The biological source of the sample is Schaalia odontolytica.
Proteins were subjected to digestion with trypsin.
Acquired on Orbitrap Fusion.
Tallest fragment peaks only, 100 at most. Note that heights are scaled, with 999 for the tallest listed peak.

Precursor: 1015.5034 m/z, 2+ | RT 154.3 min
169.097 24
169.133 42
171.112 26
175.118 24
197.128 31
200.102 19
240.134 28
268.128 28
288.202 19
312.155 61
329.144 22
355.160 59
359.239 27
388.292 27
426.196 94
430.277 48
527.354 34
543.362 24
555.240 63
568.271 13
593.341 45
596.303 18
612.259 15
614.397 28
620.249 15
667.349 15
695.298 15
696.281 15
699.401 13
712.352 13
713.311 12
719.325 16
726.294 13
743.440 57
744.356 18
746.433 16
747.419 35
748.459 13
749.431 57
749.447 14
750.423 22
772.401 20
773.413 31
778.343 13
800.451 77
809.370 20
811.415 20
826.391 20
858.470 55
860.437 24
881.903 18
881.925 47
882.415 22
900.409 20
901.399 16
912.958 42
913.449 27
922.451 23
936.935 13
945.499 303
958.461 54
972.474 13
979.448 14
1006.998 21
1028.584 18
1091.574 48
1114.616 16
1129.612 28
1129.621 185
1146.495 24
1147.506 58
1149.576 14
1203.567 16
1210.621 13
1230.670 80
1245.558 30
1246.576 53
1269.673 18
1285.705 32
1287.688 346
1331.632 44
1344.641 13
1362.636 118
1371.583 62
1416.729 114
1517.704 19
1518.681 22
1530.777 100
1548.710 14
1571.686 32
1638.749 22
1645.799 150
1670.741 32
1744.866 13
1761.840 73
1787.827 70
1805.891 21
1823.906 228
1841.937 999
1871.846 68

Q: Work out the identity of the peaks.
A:
169.133 → internal PV-CO
175.118 → y1+
197.128 → internal PV
268.128 → b3-H2O+
288.202 → y2+
312.155 → internal PVD
329.144 → internal VDN
359.239 → y3+
426.196 → internal PVDN
430.277 → y4+
543.362 → y5+
555.240 → internal PVDNE
612.259 → internal PVDNEG
614.397 → y6+
726.294 → b7-NH3+
743.440 → y7+
858.470 → y8+
912.958 → y18-NH3++
945.499 → y9+
1006.998 → parent-NH3++
1129.621 → y11+
1230.670 → y12+
1269.673 → y13-H2O+
1287.688 → y13+
1416.729 → y14+
1530.777 → y15+
1645.799 → y16+
1744.866 → y17+
1823.906 → y18-H2O+
1841.937 → y18+

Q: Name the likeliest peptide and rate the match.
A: STPVDNEGTLASDEALAALR (near certain)